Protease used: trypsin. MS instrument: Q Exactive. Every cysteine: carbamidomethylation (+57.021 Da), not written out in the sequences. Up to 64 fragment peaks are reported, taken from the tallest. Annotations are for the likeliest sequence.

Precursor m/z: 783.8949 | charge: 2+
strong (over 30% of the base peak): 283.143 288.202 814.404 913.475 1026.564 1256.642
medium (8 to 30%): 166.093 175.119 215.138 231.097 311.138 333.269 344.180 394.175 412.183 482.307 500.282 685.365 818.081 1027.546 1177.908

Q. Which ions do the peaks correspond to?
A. 175.119 is y1, 231.097 is int. TE, 283.143 is a2, 288.202 is y2, 311.138 is b2, 344.180 is int. TEL, 394.175 is b3-H2O, 412.183 is b3, 500.282 is y4, 685.365 is y6, 814.404 is y7, 913.475 is y8, 1026.564 is y9, 1256.642 is y11

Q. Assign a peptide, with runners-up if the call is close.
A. FYTELVEANPDLR (0.99)

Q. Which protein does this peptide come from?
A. Xylulose 5-phosphate/Fructose 6-phosphate phosphoketolase N-terminal domain-containing protein (PA3613, Q9HY13), residues 438 to 450.

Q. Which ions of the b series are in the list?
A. b2 and b3.